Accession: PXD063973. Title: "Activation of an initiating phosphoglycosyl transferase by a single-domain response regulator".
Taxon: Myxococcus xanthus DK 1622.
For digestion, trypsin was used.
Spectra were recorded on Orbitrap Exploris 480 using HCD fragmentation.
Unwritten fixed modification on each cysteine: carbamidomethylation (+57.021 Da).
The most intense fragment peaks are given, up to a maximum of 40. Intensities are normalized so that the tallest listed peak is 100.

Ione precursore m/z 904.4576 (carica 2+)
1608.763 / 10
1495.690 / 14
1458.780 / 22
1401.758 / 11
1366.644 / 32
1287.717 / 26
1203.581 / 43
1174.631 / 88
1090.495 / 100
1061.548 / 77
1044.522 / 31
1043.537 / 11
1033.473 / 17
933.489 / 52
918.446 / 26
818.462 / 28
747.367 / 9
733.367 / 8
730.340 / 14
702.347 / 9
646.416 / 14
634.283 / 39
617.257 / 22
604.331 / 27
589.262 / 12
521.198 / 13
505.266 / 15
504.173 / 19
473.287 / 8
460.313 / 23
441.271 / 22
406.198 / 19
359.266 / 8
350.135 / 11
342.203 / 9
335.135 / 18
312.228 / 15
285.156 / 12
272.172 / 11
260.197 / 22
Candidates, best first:
  DAYGNLLQDGDSVTVIK, probability 99%
Mods: none | Molecular formula: C78H126N20O29 | Precursor error: +0.4 ppm | Bond coverage: 11 of 16 | Protein match: Protein YjdM (MXAN_6155, Q1CZ87) | Position in protein: 48-64 | Precursor neutral mass: 1806.901 Da
Fragment matches:
ion	m/z
y11	1174.63
y10	1061.55
y9	933.49
b6	634.28
y10-NH3	1044.52
y8	818.46
y12	1287.72
y4	460.31
y14	1458.78
y2	260.20
b6-NH3	617.26
b5-NH3	504.17
internal YGN	335.14
y6	646.42
b7-NH3	730.34
b5	521.20
internal GNL	285.16
y13	1401.76
y10-H2O	1043.54
b3	350.14
b7	747.37
y3	359.27